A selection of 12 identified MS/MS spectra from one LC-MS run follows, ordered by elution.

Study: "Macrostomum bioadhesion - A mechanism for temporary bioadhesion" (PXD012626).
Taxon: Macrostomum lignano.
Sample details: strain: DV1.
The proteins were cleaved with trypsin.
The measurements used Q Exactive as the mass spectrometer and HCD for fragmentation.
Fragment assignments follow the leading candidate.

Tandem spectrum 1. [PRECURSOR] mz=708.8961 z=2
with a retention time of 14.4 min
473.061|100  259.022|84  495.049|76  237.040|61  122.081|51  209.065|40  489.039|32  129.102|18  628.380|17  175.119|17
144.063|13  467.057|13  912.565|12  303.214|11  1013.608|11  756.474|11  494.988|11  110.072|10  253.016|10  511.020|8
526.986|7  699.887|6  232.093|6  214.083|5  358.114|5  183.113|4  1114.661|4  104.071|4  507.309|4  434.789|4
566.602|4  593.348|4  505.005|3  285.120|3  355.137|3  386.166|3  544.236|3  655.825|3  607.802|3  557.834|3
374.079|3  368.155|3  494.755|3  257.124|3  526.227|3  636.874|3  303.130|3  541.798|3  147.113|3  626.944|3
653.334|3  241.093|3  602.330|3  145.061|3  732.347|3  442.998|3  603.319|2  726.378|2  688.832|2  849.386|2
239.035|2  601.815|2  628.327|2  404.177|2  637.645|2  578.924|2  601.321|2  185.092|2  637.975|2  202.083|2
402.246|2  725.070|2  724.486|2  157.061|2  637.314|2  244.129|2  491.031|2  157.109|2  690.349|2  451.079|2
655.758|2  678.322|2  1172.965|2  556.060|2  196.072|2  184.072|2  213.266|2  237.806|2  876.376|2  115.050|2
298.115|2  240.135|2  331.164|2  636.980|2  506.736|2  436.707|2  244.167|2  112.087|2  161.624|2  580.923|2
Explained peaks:
ion	m/z
y1 +R	175.119
y2 +K	303.214
y5 +PVE	628.380
y6 +K	756.474
y8 +GV	912.565
y9 +T	1013.608
y9 2+	507.309
y10 +T	1114.661
y10 2+	557.834
y11 2+ +A	593.348
y12 2+ +S	636.874
b2 +SG	145.061
b3 +S	232.093
b4 +A	303.130
b5 +T	404.177
y1-H2O	157.109
b3-H2O	214.083
b4-H2O	285.120
b5-H2O	386.166
b7-H2O	544.236
p-H2O 2+	699.887
imm(R-NH3)	112.087
Best hit: SGSATTGVKPVEKR
Certainty: 99%

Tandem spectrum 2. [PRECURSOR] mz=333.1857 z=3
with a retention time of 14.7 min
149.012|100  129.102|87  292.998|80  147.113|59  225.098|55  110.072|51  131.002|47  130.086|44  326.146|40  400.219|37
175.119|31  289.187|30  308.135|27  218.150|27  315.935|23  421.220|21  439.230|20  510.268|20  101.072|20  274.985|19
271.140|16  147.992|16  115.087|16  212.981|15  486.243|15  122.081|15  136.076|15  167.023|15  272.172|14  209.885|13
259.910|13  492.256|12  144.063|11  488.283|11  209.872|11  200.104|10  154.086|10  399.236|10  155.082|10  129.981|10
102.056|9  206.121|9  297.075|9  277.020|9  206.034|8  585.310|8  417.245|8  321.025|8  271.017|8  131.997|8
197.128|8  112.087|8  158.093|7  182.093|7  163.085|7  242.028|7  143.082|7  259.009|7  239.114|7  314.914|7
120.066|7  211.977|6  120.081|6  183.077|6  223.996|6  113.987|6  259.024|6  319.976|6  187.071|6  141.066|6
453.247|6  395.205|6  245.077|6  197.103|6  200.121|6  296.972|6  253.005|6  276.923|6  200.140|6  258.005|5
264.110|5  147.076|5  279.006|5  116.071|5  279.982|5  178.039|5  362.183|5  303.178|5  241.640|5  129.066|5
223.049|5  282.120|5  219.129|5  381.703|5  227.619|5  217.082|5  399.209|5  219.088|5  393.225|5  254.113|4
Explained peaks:
ion	m/z
y1 +K	147.113
y2 +A	218.150
y3 +A	289.187
y4 +Q	417.245
y5 +A	488.283
b2 +SH	225.098
b3 +T	326.146
b4 +L	439.230
b5 +A	510.268
y1-H2O	129.102
y1-NH3	130.086
y2-H2O	200.140
y4-H2O	399.236
y4-NH3	400.219
b3-H2O	308.135
b4-H2O	421.220
b5-H2O	492.256
a2	197.103
int(AAQ)	271.140
imm(Q)	101.072
imm(H)	110.072
Best hit: SHTLAAQAAK
Certainty: 99%

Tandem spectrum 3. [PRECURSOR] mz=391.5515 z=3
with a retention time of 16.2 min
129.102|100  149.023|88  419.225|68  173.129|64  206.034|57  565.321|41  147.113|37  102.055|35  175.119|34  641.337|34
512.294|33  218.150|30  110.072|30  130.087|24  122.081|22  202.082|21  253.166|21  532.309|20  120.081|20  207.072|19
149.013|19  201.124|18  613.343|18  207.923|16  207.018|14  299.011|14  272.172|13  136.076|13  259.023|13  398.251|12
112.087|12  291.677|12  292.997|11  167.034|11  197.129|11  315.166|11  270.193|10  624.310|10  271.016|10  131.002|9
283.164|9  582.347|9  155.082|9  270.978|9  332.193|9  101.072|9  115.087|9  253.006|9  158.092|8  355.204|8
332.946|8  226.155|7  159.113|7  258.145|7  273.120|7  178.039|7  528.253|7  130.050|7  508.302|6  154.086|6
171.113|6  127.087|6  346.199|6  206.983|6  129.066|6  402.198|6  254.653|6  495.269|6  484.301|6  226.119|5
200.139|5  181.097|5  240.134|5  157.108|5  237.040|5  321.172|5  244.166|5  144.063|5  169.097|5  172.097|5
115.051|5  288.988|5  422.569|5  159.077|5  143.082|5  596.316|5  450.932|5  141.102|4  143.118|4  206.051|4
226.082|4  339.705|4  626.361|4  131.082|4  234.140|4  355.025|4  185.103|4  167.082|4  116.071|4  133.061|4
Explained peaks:
ion	m/z
y1 +K	147.113
y2 +A	218.150
y3 +N	332.193
y4 +S	419.225
y5 +I	532.309
b2 +IR	270.193
b3 +Q	398.251
b4 +N	512.294
b5 +E	641.337
b5 2+	321.172
y1-H2O	129.102
y1-NH3	130.087
y2-H2O	200.139
y2-NH3	201.124
y3-NH3	315.166
y4-NH3	402.198
y5-NH3 2+	258.145
b2-NH3	253.166
b2-NH3 2+	127.087
b4-NH3	495.269
b5-NH3	624.310
a4	484.301
a5	613.343
int(SNA)	273.120
int(RQNE)	528.253
imm(Q)	101.072
imm(E)	102.055
imm(R-NH3)	112.087
Best hit: IRQNEISNAK
Certainty: 99%

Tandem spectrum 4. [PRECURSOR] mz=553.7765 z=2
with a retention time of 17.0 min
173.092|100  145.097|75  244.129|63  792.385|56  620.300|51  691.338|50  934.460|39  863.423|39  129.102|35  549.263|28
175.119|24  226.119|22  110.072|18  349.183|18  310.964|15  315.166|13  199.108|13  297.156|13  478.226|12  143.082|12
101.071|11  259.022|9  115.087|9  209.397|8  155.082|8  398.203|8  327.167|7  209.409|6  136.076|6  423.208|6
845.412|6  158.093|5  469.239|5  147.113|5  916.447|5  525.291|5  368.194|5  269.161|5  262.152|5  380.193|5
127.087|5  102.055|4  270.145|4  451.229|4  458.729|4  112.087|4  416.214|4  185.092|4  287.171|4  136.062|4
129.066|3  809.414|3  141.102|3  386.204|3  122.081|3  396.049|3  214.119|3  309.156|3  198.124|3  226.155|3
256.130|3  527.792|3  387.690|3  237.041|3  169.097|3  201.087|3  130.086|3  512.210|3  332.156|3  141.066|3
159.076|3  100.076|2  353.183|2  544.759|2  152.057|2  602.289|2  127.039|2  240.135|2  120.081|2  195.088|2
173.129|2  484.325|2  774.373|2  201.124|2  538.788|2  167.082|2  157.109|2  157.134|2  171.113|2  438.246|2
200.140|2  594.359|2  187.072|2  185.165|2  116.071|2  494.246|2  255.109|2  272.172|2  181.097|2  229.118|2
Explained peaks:
ion	m/z
y1 +R	175.119
y2 +S	262.152
y3 +S	349.183
y4 +E	478.226
y5 +A	549.263
y6 +A	620.300
y7 +A	691.338
y8 +T	792.385
y9 +A	863.423
y10 +A	934.460
b2 +TA	173.092
b3 +A	244.129
b4 +A	315.166
b5 +T	416.214
y1-H2O	157.109
y1-NH3	158.093
y3-NH3	332.156
y6-H2O	602.289
y8-H2O	774.373
y8-H2O 2+	387.690
y9-H2O 2+	423.208
y10-H2O	916.447
y10-H2O 2+	458.729
y11-H2O 2+	494.246
b2-H2O	155.082
b3-H2O	226.119
b4-H2O	297.156
b5-H2O	398.203
b6-H2O	469.239
a2	145.097
a4	287.171
int(AA-CO)	115.087
int(AA)	143.082
int(AE)	201.087
int(AAA)	214.119
imm(E)	102.055
imm(R-NH3)	112.087
Best hit: TAAATAAAESSR
Certainty: 99%

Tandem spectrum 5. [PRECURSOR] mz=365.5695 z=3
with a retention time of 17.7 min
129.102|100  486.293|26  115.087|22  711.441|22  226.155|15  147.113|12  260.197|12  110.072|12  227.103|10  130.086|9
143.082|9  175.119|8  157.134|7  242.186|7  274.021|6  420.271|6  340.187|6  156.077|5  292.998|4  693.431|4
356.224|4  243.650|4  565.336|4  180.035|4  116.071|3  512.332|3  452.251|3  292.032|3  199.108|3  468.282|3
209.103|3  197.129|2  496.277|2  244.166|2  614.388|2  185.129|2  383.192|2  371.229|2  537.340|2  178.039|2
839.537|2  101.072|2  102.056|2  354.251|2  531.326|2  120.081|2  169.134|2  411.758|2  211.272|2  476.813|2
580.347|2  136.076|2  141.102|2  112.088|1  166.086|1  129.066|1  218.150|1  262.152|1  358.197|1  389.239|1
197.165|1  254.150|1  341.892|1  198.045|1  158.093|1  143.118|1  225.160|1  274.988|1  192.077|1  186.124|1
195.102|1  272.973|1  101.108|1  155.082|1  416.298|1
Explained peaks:
ion	m/z
y1 +K	147.113
y2 +I	260.197
y3 +E	389.239
y4 +P	486.293
y4 2+	243.650
y5 +K	614.388
y6 +P	711.441
y6 2+	356.224
y7 +K	839.537
y7 2+	420.271
y8 2+ +L	476.813
y9 2+ +A	512.332
y9 3+	341.892
b2 +AA	143.082
y1-H2O	129.102
y1-NH3	130.086
y2-H2O	242.186
y3-H2O	371.229
y4-H2O	468.282
y6-H2O	693.431
y7-NH3 2+	411.758
a2	115.087
int(PEI)	340.187
int(KPK)	354.251
int(PKPE)	452.251
int(PKPEI)	565.336
imm(K)	101.108
imm(E)	102.056
Best hit: AALKPKPEIK
Certainty: 99%

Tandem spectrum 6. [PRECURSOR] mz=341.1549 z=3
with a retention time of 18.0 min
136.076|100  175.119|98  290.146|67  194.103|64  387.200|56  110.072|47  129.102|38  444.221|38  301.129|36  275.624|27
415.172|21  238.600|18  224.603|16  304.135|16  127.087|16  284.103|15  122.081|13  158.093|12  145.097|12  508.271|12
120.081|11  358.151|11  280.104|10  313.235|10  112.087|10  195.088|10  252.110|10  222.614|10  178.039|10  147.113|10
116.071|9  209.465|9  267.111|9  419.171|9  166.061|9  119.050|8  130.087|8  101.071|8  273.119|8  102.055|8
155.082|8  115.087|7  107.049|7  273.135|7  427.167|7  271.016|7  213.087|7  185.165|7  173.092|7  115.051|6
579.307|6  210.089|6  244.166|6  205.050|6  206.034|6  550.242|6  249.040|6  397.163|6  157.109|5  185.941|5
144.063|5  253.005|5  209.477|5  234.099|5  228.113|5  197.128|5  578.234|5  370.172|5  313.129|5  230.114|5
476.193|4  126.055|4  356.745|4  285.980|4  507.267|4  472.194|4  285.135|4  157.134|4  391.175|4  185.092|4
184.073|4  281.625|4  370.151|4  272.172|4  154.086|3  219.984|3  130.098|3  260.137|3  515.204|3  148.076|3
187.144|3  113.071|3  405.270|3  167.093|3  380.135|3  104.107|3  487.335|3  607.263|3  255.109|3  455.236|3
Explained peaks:
ion	m/z
y1 +R	175.119
y2 +D	290.146
y3 +P	387.200
y3 2+	194.103
y4 +G	444.221
y4 2+	222.614
b2 +YH	301.129
b3 +G	358.151
b4 +G	415.172
b5 +Y	578.234
y1-H2O	157.109
y1-NH3	158.093
y2-NH3	273.119
y3-NH3	370.172
b4-H2O	397.163
a2	273.135
a5	550.242
int(GG)	115.051
int(GP-CO)	127.087
int(GP)	155.082
int(HG-CO)	167.093
int(PD-CO)	185.092
int(HG)	195.088
int(PD)	213.087
int(HGG)	252.110
imm(H)	110.072
imm(R-NH3)	112.087
imm(Y)	136.076
Best hit: YHGGYGPDR
Certainty: 99%

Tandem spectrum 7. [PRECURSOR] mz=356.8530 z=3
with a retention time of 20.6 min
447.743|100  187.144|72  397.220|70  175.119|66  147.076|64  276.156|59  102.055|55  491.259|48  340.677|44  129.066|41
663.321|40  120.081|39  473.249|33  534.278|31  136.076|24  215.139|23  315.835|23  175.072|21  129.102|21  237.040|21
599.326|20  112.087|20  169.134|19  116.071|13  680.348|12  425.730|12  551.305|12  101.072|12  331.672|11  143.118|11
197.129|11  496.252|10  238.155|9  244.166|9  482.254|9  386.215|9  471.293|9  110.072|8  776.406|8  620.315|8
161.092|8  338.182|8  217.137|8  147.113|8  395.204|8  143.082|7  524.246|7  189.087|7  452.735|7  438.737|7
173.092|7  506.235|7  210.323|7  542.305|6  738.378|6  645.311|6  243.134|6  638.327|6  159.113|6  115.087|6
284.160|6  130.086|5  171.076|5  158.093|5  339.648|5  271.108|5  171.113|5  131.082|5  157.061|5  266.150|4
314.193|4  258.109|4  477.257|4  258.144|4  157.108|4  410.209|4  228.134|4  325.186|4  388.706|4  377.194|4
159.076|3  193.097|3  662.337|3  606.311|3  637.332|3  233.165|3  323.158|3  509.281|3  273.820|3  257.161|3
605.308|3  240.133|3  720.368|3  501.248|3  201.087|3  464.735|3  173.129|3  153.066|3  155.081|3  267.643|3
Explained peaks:
ion	m/z
y1 +R	175.119
y4 +GYR	551.305
y4 2+	276.156
y5 +E	680.348
y5 2+	340.677
y6 2+ +L	397.220
y7 2+ +T	447.743
y8 2+ +S	491.259
b2 +SS	175.072
y1-H2O	157.108
y1-NH3	158.093
y2-NH3	314.193
y3-NH3	477.257
y4-NH3	534.278
y4-NH3 2+	267.643
y5-H2O	662.337
y5-NH3	663.321
y5-H2O 2+	331.672
y6-NH3	776.406
y6-NH3 2+	388.706
y7-H2O 2+	438.737
y8-H2O 2+	482.254
b2-H2O	157.061
b3-H2O	258.109
a2	147.076
int(ST-CO)	161.092
int(ST-H2O)	171.076
int(TL-CO)	187.144
int(ST)	189.087
int(TL-H2O)	197.129
int(TL)	215.139
int(LE)	243.134
int(GYR)	377.194
int(EGYR)	506.235
imm(E)	102.055
imm(R-NH3)	112.087
imm(Y)	136.076
Best hit: SSTLEGYRR
Certainty: 99%

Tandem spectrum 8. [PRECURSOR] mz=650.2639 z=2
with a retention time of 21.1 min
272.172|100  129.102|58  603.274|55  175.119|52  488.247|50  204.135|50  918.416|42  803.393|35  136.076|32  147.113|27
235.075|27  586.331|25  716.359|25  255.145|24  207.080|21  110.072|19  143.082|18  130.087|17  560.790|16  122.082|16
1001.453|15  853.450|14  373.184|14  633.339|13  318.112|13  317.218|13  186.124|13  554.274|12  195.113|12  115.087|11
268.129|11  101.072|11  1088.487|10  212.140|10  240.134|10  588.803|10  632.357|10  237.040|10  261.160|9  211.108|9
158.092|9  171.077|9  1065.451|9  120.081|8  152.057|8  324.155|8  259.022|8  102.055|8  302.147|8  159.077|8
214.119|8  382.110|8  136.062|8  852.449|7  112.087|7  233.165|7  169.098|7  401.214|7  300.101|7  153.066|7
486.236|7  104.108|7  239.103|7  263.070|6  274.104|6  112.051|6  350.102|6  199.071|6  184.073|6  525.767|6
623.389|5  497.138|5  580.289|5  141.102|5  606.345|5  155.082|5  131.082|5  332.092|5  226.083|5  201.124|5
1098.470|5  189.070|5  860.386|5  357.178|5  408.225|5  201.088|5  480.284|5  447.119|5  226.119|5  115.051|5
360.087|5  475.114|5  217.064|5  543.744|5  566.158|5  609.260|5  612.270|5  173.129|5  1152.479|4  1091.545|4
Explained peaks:
ion	m/z
y1 +R	175.119
y2 +P	272.172
y3 +E	401.214
y4 +S	488.247
y5 +D	603.274
y6 +I	716.359
y7 +S	803.393
y8 +D	918.416
y9 +M[+15.9949]	1065.451
y10 +S	1152.479
b2 +M[+15.9949]S	235.075
b3 +M[+15.9949]	382.110
b4 +D	497.138
y1-NH3	158.092
y2-NH3	255.145
y9-CH4SO	1001.453
y10-CH4SO	1088.487
b2-CH4SO	171.077
b2-H2O	217.064
b3-CH4SO	318.112
b5-H2O	566.158
a2	207.080
int(SM[+15.9949]D-H2O)	332.092
int(SM[+15.9949]D)	350.102
imm(E)	102.055
imm(R-NH3)	112.087
Best hit: M[+15.9949]SM[+15.9949]DSIDSEPR
Certainty: 99%

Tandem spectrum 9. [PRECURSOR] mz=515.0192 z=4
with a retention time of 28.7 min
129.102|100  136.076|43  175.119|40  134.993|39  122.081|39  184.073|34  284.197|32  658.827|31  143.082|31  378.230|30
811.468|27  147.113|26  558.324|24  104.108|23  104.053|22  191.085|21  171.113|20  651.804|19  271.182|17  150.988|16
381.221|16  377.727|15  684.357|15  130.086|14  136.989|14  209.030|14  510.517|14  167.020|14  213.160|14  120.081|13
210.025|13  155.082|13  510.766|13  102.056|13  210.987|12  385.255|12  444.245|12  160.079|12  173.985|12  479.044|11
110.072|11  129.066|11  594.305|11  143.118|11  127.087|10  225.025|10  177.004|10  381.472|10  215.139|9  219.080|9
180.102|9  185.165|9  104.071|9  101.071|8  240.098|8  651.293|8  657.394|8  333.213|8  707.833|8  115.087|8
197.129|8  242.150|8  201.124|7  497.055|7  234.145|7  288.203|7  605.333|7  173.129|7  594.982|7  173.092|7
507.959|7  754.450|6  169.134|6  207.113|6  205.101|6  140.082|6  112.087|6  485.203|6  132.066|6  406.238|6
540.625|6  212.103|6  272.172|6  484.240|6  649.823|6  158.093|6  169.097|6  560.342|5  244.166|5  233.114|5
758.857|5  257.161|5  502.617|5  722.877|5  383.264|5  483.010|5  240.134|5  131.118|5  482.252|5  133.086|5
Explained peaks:
ion	m/z
y1 +R	175.119
y2 +I	288.203
y3 +P	385.255
y4 2+ +R	271.182
y6 2+ +VD	378.230
y10 2+	605.333
y12 3+ +RR	507.959
b10 2+	651.804
b12 2+ +VD	758.857
y1-NH3	158.093
b2-H2O	240.098
a1	102.056
p-H2O 4+	510.517
p-NH3 4+	510.766
imm(Q)	101.071
imm(R-NH3)	112.087
imm(Y)	136.076
Best hit: EQYDRRPELDVDRPIR
Certainty: 99%

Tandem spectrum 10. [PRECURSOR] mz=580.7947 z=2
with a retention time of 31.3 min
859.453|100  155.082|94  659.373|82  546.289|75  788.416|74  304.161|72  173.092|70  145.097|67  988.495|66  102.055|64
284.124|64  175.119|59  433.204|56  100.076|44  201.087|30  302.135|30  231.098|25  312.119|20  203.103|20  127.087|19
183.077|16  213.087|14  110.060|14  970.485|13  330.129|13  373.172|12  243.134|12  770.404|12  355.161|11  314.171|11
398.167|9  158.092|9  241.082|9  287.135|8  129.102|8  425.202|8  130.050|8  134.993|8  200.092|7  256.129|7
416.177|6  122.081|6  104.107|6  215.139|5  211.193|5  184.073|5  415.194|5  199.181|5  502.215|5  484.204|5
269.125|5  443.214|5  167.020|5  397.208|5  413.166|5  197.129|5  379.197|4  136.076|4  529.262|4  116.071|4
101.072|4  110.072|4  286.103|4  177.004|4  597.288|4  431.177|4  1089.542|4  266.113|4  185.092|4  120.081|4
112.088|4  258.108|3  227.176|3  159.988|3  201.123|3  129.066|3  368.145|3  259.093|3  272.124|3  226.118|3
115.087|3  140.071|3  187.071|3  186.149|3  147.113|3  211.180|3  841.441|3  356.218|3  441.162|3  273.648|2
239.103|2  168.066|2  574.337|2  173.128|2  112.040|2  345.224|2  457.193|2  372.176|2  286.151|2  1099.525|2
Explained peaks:
ion	m/z
y1 +R	175.119
y2 +E	304.161
y3 +E	433.204
y4 +I	546.289
y5 +L	659.373
y6 +E	788.416
y7 +A	859.453
y8 +E	988.495
y9 +T	1089.542
b2 +AT	173.092
b3 +E	302.135
b4 +A	373.172
b5 +E	502.215
y1-NH3	158.092
y2-H2O	286.151
y2-NH3	287.135
y3-H2O	415.194
y3-NH3	416.177
y4-NH3	529.262
y6-H2O	770.404
y7-H2O	841.441
y8-H2O	970.485
b2-H2O	155.082
b3-H2O	284.124
b4-H2O	355.161
b5-H2O	484.204
b6-H2O	597.288
a2	145.097
int(EA-H2O)	183.077
int(LI-CO)	199.181
int(EA)	201.087
int(TE-CO)	203.103
int(TE-H2O)	213.087
int(EL-CO)	215.139
int(LI)	227.176
int(TE)	231.098
int(EE-H2O)	241.082
int(EL)	243.134
int(EE)	259.093
int(EAE-H2O)	312.119
int(AEL)	314.171
int(EAE)	330.129
int(ELI)	356.218
int(IEE)	372.176
int(TEAE)	431.177
int(EAEL)	443.214
imm(E)	102.055
imm(R-NH3)	112.088
Best hit: ATEAELIEER
Certainty: 99%

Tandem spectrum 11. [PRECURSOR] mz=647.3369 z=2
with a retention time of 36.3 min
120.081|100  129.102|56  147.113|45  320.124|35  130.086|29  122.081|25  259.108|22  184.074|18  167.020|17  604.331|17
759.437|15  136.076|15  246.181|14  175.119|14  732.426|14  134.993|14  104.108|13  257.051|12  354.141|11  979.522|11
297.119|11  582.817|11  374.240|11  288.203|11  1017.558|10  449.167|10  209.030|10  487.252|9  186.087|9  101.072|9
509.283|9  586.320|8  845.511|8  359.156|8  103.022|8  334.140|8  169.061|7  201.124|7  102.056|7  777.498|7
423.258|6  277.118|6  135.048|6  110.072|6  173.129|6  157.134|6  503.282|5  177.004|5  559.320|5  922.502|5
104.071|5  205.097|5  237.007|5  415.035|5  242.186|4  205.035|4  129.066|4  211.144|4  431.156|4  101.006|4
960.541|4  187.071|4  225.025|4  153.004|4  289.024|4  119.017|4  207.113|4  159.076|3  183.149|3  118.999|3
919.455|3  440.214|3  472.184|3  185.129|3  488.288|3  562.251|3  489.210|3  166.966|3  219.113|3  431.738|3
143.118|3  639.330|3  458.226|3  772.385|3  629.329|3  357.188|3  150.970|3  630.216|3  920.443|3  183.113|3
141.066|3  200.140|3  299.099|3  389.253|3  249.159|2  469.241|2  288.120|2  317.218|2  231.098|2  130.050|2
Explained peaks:
ion	m/z
y1 +K	147.113
y2 +V	246.181
y3 +A	317.218
y4 +G	374.240
y5 +E	503.282
y6 +T	604.331
y7 +K	732.426
y8 +L	845.511
y8 2+	423.258
y9 +D	960.541
y10 +G	1017.558
y10 2+	509.283
y11 2+ +F	582.817
b1 +[+42.0106]-S	130.050
b2 +F	277.118
b3 +G	334.140
b4 +D	449.167
b5 +L	562.251
b8 +KTE	920.443
y1-H2O	129.102
y1-NH3	130.086
y6-H2O	586.320
b2-H2O	259.108
b4-H2O	431.156
a1	102.056
int(GA-CO)	101.072
int(GA)	129.066
int(FG)	205.097
int(TE)	231.098
int(LK)	242.186
int(TEG)	288.120
int(FGD)	320.124
int(TEGA)	359.156
imm(F)	120.081
Best hit: [+42.0106]-SFGDLKTEGAVK
Certainty: 99%
Likely interfering peptide: EGQGYISAAELR/2 at m/z 647.33, with y1 175.119, b2 187.071, y2 288.203, y5 559.320, y7 759.437, y8 922.502, y9 979.522

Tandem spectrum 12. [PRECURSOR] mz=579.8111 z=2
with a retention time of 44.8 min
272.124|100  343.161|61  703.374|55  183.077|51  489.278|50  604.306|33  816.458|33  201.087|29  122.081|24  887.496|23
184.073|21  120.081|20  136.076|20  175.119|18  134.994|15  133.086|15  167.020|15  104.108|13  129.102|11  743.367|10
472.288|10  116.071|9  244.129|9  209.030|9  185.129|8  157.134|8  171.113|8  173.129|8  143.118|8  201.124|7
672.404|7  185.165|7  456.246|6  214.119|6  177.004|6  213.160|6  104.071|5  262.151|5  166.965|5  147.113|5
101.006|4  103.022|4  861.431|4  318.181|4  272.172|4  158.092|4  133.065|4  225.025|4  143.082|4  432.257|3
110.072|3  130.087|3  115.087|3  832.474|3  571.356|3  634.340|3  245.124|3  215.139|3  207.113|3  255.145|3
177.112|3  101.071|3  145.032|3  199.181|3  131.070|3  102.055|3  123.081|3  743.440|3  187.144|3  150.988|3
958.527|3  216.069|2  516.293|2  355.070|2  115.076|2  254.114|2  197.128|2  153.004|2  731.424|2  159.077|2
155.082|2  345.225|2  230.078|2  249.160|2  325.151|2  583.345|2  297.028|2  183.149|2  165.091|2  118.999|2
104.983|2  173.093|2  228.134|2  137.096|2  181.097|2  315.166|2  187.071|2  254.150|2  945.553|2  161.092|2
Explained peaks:
ion	m/z
y1 +R	175.119
y2 +S	262.151
y4 +GL	432.257
y5 +G	489.278
y6 +D	604.306
y7 +V	703.374
y8 +I	816.458
y9 +A	887.496
y10 +A	958.527
b2 +[+42.0106]-SA	201.087
b3 +A	272.124
b4 +A	343.161
b5 +I	456.246
y1-NH3	158.092
y2-NH3	245.124
b2-H2O	183.077
b3-H2O	254.114
b4-H2O	325.151
a1	102.055
a2	173.093
a3	244.129
a4	315.166
int(AA-CO)	115.087
int(AA)	143.082
int(GL-CO)	143.118
int(AI-CO)	157.134
int(GL)	171.113
int(LS-CO)	173.129
int(AI)	185.129
int(IV-CO)	185.165
int(LS)	201.124
int(IV)	213.160
int(AAA)	214.119
int(GGL)	228.134
int(DGG)	230.078
Best hit: [+42.0106]-SAAAIVDGGLSR
Certainty: 99%